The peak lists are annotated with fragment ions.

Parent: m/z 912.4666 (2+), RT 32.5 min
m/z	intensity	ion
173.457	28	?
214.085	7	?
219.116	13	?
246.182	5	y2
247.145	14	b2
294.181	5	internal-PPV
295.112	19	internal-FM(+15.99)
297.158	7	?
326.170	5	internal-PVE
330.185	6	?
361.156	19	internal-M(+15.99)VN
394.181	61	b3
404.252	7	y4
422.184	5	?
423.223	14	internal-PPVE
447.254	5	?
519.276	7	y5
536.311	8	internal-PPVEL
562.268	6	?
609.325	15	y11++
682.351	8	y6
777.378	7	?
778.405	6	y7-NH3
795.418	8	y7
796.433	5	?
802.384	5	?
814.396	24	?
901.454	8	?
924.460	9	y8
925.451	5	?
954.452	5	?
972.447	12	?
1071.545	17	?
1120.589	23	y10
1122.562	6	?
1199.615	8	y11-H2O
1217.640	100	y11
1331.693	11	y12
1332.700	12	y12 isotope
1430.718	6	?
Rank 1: VFM(+15.99)VNPPVELYDSAVK, probability 99%
PTMs: oxidation on M3
Formula: C84H130N18O25S
Theoretical neutral mass: 1822.9175 Da
Explained intensity: 68%
Cleavages seen: 11 of 15

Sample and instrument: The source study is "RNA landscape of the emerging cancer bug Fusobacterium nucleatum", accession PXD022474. Sample: Fusobacterium nucleatum subsp. nucleatum ATCC 23726. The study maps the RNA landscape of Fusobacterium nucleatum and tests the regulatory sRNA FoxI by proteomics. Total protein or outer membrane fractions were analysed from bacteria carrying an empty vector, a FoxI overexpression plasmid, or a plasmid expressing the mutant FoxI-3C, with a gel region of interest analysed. Sample conditions: strain: ATCC 23726. Peptides were produced with trypsin as the protease. Peptides were fragmented with HCD and the spectra were recorded on Orbitrap Fusion.